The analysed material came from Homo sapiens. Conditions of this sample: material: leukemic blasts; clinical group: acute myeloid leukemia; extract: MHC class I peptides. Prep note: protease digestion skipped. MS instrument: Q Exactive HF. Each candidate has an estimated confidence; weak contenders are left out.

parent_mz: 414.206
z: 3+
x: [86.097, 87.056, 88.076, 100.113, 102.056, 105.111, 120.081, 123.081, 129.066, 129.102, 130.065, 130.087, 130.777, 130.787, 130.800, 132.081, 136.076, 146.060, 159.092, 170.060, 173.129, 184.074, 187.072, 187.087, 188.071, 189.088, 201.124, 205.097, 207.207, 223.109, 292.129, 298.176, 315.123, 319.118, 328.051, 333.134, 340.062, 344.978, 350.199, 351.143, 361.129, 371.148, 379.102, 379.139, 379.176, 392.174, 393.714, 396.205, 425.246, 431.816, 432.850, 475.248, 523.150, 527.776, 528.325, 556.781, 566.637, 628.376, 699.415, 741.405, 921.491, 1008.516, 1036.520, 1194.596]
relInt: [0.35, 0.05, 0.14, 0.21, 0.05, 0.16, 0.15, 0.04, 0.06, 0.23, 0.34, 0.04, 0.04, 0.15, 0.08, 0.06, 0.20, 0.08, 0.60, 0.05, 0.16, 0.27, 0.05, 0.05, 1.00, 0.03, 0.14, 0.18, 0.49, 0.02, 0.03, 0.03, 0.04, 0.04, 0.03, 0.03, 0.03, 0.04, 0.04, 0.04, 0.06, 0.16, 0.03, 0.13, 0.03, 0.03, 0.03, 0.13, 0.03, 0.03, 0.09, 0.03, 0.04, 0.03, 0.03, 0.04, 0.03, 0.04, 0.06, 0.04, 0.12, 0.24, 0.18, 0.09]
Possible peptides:
- TVRGERSYSW [very strong]
Molecular formula: C54H81N17O17 | Theoretical neutral mass: 1239.5996 Da | Explained intensity: 23% | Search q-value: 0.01 | Taxon: Homo sapiens | Precursor neutral mass: 1239.596 Da | Residues whose order the peaks leave open: T1-V2, R3-R6
Peak annotations: 159.092 = immonium W; 136.076 = immonium Y; 1036.520 = b9; 205.097 = y1; 173.129 = a2; 201.124 = b2; 187.087 = y1-H2O; 102.056 = immonium E; 350.199 = b6^2; 292.129 = y2; 393.714 = b7^2; 475.248 = b8^2